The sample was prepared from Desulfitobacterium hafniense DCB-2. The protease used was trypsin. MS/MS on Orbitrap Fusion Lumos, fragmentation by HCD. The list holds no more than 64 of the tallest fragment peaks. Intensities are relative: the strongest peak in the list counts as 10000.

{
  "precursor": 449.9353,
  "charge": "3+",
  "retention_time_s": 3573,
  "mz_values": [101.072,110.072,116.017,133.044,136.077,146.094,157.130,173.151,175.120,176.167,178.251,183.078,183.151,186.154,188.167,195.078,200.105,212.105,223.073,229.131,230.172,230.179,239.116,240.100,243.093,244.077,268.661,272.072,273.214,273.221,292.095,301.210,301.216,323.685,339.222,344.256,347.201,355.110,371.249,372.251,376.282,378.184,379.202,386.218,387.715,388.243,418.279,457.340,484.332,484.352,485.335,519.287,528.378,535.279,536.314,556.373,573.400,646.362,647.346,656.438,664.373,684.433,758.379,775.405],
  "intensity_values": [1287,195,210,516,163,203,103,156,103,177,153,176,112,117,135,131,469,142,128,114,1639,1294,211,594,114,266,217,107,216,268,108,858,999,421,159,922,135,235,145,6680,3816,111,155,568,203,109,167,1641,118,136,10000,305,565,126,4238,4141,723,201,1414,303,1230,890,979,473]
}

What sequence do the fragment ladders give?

Since the precursor at m/z 449.9353 has charge 3+, its neutral mass is 1346.784 Da.

y ladder as read from the C-terminus, with water plus a proton (19.018) as the base:
y1 376.282: +357.264 = K(+229.16)
y2 536.314: +160.032 = C(+57.02)
y3 664.373: +128.059 = Q
Delta mass, final y ion to intact peptide (MH+): 683.42 = a gap, left open

The b series is read from the N-terminus and starts from a proton (1.007):
b1 301.210: +300.203 = A with the terminal +229.16
b2 372.251: +71.041 = A
b3 485.335: +113.084 = L/I
b4 556.373: +71.038 = A
b5 684.433: +128.060 = Q
The whole peptide (MH+ - H2O) lies 645.35 above the last b ion, matching a gap, left open

The peptide matched here is [TMT6plex]-AALAQQC[Carbamidomethyl]K[TMT6plex]; its mass is calculated as 1346.775 Da. Caveat: nothing in these steps tells L from I.

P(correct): 0.99
Fragment annotation: 101.072 is imm. Q, 133.044 is imm. C(cam), 200.105 is int AQ, 230.172 is intact tag, 268.661 is y2++, 273.214 is a1, 301.210 is b1, 344.256 is a2, 372.251 is b2, 376.282 is y1, 457.340 is a3, 485.335 is b3, 519.287 is y2-NH3, 528.378 is a4, 536.314 is y2, 556.373 is b4, 646.362 is y3-H2O, 647.346 is y3-NH3, 656.438 is a5, 664.373 is y3, 684.433 is b5, 775.405 is y4-NH3